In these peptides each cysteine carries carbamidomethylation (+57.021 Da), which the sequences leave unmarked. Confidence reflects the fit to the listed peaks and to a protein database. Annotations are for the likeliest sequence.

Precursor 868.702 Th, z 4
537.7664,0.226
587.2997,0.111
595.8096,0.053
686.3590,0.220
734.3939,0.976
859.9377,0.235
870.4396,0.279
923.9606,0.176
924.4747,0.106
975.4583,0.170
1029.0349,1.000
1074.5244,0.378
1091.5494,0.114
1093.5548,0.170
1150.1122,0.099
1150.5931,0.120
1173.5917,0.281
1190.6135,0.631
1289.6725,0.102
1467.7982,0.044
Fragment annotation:
| m/z | ion |
|---|---|
| 1093.55 | y10 |
| 1190.61 | y11 |
| 595.81 | y11^2+ |
| 1289.67 | y12 |
| 859.94 | y17^2+ |
| 923.96 | y18^2+ |
| 1029.03 | y20^2+ |
| 686.36 | y20^3+ |
| 1150.11 | y22^2+ |
| 975.46 | b9 |
| 1074.52 | b10 |
| 537.77 | b10^2+ |
| 1173.59 | b11 |
| 587.30 | b11^2+ |
Leading candidate: AQISDKTCAVVIEPIQGESGVVPADKAYLEGAR
P(correct): 90%
Mods: only the fixed ones; Calculated mass: 3470.7715 Da; Share of listed intensity explained: 70%; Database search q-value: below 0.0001; From protein: Acetylornithine aminotransferase (argD, P59319); Protein's organism: Pseudomonas putida; Neutral mass: 3470.779 Da; Order not shown by the fragments: A1-A9, I12-E13, P14-I15, G17-V21, A24-R33

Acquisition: Taxonomy: Pseudomonas putida KT2440. Experimental condition: strain: PaW85 (KT2440 isogenic); material: whole cells; genotype: truA deletion; medium: M9 glucose + casamino acids; time: mid-log phase. The peptides come from proteins digested with trypsin. Source instrument: LTQ Orbitrap XL.